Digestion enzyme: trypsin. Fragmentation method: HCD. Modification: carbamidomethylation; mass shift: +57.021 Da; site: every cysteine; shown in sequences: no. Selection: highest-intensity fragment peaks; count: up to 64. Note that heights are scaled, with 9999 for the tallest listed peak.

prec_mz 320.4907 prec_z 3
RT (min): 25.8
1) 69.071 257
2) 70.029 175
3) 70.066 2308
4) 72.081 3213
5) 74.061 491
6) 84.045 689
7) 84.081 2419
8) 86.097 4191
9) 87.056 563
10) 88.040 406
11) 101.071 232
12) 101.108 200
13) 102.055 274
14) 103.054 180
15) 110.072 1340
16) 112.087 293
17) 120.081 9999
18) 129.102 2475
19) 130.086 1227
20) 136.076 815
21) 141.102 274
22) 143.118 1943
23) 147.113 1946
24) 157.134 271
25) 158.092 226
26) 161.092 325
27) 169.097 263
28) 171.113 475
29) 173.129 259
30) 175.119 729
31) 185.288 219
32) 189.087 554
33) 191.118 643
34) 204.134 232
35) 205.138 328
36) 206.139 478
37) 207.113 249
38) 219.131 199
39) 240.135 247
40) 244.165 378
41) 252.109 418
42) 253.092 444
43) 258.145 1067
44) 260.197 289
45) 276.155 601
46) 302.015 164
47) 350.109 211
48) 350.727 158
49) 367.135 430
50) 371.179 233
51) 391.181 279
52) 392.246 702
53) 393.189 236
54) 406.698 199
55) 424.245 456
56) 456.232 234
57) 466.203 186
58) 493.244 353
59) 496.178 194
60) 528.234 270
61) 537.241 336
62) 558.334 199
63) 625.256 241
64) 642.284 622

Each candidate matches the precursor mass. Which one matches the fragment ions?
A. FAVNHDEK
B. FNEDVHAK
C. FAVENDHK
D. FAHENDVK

A, namely FAVNHDEK. Matched b and y ion counts: 7 for A, 3 for B, 5 for C and 4 for D.

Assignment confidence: very strong, 99%
Peaks accounted for: [(147.113, "y1"), (74.061, "y1++"), (276.155, "y2"), (391.181, "y3"), (642.284, "y5"), (371.179, "y6++"), (406.698, "y7++"), (129.102, "y1-H2O"), (130.086, "y1-NH3"), (258.145, "y2-H2O"), (625.256, "y5-NH3"), (191.118, "a2"), (143.118, "internal AV-CO"), (171.113, "internal AV"), (252.109, "internal NH"), (253.092, "internal HD"), (367.135, "internal NHD"), (466.203, "internal VNHD"), (496.178, "internal NHDE"), (72.081, "V immonium"), (84.045, "E-H2O immonium"), (84.081, "K-NH3 immonium"), (87.056, "N immonium"), (88.040, "D immonium"), (101.108, "K immonium"), (102.055, "E immonium"), (110.072, "H immonium"), (120.081, "F immonium")]